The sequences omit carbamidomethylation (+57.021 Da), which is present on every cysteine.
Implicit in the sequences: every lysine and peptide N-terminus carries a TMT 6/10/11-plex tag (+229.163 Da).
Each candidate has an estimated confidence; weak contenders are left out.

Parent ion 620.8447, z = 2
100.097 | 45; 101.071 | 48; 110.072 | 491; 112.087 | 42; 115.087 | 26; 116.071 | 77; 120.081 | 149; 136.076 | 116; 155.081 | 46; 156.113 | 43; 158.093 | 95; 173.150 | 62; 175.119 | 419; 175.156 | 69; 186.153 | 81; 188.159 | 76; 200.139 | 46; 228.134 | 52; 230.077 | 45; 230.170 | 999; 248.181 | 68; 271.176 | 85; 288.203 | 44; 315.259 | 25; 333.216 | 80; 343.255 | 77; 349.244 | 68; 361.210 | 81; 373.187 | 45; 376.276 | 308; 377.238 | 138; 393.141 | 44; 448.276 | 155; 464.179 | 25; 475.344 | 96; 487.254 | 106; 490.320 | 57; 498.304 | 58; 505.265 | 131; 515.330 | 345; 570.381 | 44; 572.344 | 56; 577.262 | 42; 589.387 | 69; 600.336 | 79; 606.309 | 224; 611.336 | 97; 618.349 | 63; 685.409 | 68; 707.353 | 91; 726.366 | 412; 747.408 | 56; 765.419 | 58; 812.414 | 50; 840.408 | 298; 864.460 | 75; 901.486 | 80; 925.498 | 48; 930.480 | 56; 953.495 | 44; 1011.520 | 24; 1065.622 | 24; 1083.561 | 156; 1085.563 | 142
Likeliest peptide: FAYDNLIR
Estimated confidence: almost certain, 99%
Chemical formula: C55[13C]4H90N13[15N]O15 | Calculated mass: 1239.6815 Da | Backbone bonds with an ion: 7 of 7 | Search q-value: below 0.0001 | Source protein: Collagen alpha-2(VI) chain (col6a2, A0A8M9PVL2) | Location: 778-785 | Neutral mass: 1239.675 Da | Order taken from the database: none
Annotated peaks:
Imm-R-NH3	112.087
Imm-F	120.081
Imm-Y	136.076
y1-NH3	158.093
y1	175.119
tag ion	230.170
y2-NH3	271.176
y2	288.203
a1	349.244
b1	377.238
int YDN	393.141
b2	448.276
int AYDN	464.179
y4-NH3	498.304
y4	515.330
b3	611.336
b4	726.366
a5	812.414
b5	840.408
y7	864.460
a6	925.498
b6	953.495

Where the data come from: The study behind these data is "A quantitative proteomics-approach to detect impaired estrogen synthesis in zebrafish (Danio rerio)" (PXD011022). The sample analysed here came from Danio rerio. Zebrafish were exposed for 21 days to the aromatase inhibitor fadrozole at 0, 0.1, 1 and 10 µg/L in a fish short-term reproduction assay to link aromatase inhibition with reproductive effects. Liver and gonad proteomes of each sex were quantified by TMT-6plex, with the dose groups and replicates pooled into one multiplexed run per tissue. Tissue homogenized in urea/thiourea/CHAPS/TEAB; TCEP reduction, iodoacetamide alkylation, overnight trypsin digestion; TMT-6plex labelling and pooling; nanoLC gradient 5–95% acetonitrile, data-dependent acquisition on Q Exactive. Digestion of the proteins employed trypsin. The instrument used was Q Exactive.